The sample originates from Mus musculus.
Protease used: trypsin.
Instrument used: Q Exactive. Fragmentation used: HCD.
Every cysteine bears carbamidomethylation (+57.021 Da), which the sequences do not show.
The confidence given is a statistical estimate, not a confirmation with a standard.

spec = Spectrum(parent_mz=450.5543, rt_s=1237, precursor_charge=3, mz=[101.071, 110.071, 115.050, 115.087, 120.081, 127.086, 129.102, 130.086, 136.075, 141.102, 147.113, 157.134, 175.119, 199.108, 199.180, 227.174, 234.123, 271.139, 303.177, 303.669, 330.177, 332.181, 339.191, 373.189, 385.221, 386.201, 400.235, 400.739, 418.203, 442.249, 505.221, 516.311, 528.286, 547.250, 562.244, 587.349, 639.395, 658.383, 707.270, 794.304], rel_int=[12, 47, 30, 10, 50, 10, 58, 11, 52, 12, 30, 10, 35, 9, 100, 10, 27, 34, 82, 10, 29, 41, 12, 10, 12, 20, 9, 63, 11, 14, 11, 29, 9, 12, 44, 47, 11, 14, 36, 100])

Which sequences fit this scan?
IISK[GG]SCEDQR
Chance of being right: 0.99
Next best: -

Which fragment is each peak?
ion	m/z
Q immonium	101.071
y1	175.119
a2	199.180
b2	227.174
y2	303.177
y3	418.203
y4	547.250
y8(2+)	562.244
y5	707.270
y6	794.304